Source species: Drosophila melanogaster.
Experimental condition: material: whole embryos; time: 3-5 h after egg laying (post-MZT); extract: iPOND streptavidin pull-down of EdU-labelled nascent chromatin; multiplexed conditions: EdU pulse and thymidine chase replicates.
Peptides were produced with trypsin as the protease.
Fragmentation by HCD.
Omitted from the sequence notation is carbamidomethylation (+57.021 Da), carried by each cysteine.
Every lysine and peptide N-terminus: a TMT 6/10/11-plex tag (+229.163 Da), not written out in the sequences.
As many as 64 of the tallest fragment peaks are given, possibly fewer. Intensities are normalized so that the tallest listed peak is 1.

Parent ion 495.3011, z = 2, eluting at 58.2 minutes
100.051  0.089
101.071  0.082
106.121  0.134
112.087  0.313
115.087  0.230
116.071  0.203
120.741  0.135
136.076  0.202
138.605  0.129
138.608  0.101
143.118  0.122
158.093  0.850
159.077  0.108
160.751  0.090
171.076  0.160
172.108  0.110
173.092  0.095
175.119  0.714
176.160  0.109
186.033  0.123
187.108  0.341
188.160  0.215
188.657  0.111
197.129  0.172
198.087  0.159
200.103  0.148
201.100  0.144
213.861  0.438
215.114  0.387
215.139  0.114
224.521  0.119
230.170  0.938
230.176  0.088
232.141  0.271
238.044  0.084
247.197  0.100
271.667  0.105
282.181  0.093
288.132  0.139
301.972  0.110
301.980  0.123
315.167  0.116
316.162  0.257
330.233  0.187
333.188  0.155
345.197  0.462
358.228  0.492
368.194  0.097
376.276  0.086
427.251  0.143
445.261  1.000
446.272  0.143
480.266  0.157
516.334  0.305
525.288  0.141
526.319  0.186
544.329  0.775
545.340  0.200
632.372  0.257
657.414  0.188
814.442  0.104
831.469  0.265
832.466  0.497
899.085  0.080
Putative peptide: QSVLTGR
Match confidence: confident
Close rivals: n/a
Calculated monoisotopic mass: 988.5868 Da | Precursor mass error: +0.8 ppm | Bonds covered: 6 of 6 | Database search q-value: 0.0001 | Protein match: GM15303p (Polr1G, Q9V493) | Position in protein: 216-222 | Taxon: Drosophila melanogaster | Observed mass: 988.588 Da | Stretches of unproven order: none
Assignments: {"Imm-Q": 101.071, "Imm-R-NH3": 112.087, "y1-NH3": 158.093, "internal TG": 159.077, "y1": 175.119, "internal SV": 187.108, "internal LT-H2O": 197.129, "y2-NH3": 215.114, "internal LT": 215.139, "tag ion": 230.170, "y2": 232.141, "y3-NH3": 316.162, "a1": 330.233, "y3": 333.188, "b1": 358.228, "b2-H2O": 427.251, "b2": 445.261, "y4": 446.272, "a3": 516.334, "b3-H2O": 526.319, "b3": 544.329, "y5": 545.340, "y6": 632.372, "b4": 657.414}